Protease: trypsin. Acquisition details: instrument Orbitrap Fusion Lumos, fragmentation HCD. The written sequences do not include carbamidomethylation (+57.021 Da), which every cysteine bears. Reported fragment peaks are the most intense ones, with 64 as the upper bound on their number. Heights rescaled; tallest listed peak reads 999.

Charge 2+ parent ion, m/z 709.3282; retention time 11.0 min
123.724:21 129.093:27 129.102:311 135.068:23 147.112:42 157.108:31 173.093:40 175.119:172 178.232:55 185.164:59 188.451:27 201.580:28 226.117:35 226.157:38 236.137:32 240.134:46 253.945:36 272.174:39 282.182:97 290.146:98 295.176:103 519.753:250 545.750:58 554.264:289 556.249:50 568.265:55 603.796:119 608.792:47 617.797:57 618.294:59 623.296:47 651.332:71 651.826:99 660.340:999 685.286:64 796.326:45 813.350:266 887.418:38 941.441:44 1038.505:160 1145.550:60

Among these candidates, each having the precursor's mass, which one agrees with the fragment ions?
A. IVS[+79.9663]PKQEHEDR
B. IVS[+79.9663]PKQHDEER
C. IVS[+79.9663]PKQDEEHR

Chosen: A (IVS[+79.9663]PKQEHEDR). Number of matched b and y ions: 8 for A, 6 for B and 6 for C.

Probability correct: 99%
Fragment assignments: 157.108 is y1-H2O, 175.119 is y1, 185.164 is a2, 226.157 is PK internal, 282.182 is b3-H3PO4, 290.146 is y2, 519.753 is y8^2+, 554.264 is y9-H3PO4^2+, 556.249 is y4, 603.796 is y10-H3PO4^2+, 660.340 is precursor-H3PO4^2+, 685.286 is y5, 796.326 is y6-NH3, 813.350 is y6, 941.441 is y7, 1038.505 is y8, 1145.550 is b10-H3PO4